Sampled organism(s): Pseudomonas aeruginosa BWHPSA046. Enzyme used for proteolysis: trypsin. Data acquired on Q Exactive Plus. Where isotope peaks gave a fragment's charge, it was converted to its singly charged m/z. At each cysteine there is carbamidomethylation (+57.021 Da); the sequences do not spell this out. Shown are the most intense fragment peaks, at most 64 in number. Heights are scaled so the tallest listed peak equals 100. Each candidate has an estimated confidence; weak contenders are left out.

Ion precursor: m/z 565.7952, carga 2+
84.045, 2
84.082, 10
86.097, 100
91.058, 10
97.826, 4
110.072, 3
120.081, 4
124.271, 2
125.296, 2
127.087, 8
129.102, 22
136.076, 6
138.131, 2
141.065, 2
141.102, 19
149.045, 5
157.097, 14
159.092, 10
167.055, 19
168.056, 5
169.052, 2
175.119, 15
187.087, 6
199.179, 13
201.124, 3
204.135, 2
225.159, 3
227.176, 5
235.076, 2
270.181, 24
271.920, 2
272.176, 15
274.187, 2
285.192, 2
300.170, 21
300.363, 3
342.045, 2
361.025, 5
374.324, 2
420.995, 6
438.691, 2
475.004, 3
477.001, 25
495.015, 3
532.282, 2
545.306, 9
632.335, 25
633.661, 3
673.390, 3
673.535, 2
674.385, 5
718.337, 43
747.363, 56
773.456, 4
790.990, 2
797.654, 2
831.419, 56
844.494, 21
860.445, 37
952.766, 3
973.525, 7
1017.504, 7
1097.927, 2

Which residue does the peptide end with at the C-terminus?
R, that is, arginine.

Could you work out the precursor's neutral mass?
1129.576 Da, i.e. (m/z − 1.00728) × 2.

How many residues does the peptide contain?
Residues: 9.

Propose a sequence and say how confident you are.
IWIGEEEVR (high)

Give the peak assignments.
84.045: immonium E-18 | 86.097: immonium L/I | 159.092: immonium W | 175.119: y1 | 272.176: a2 | 274.187: y2 | 300.170: b2 | 718.337: y6 | 831.419: y7 | 1017.504: y8